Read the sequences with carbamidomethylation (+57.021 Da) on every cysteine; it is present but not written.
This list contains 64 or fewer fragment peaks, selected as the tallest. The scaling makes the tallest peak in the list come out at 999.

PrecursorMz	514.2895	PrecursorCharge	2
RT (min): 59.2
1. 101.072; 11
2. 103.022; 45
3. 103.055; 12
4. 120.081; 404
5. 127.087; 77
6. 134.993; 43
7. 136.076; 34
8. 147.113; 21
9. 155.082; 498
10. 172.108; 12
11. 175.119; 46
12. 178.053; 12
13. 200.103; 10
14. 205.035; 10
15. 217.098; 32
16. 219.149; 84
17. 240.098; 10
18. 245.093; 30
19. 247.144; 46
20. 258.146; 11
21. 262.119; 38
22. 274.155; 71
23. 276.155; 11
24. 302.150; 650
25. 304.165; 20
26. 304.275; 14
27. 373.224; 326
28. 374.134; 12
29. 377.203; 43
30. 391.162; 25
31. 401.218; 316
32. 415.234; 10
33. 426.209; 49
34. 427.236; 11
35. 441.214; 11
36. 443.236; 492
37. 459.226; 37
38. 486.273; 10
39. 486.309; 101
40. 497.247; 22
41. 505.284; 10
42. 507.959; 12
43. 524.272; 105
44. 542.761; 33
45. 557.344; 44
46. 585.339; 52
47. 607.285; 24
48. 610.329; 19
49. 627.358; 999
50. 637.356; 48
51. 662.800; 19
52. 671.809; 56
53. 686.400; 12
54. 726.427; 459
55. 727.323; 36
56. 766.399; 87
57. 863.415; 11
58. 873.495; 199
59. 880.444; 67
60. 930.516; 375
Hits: {"PGFVLAPNGR": "firm"}
PTMs: none; Mass error: +3.3 ppm; Bonds covered: 6 of 9; Protein match: Fibrillin-2 (FBN2, P35556); Protein's organism: Homo sapiens; Observed mass: 1026.564 Da; Residues whose order the peaks leave open: L5-A6, P7-G9
Labelled peaks:
| m/z | ion |
|---|---|
| 120.08 | imm F |
| 127.09 | a2 |
| 155.08 | b2 |
| 175.12 | y1 |
| 219.15 | internal-FV-CO |
| 247.14 | internal-FV |
| 274.16 | a3 |
| 302.15 | b3 |
| 304.17 | internal-GFV |
| 373.22 | a4 |
| 401.22 | b4 |
| 426.21 | y4-NH3 |
| 443.24 | y4 |
| 497.25 | y5-NH3 |
| 505.28 | prec-H2O(2+) |
| 557.34 | a6 |
| 585.34 | b6 |
| 610.33 | y6-NH3 |
| 627.36 | y6 |
| 726.43 | y7 |
| 873.50 | y8 |
| 930.52 | y9 |

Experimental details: This one is from Homo sapiens. Experimental condition: strain: U2OS; material: cells; method: Q Exactive HF. The protease used was trypsin. Note that fragmentation was by HCD.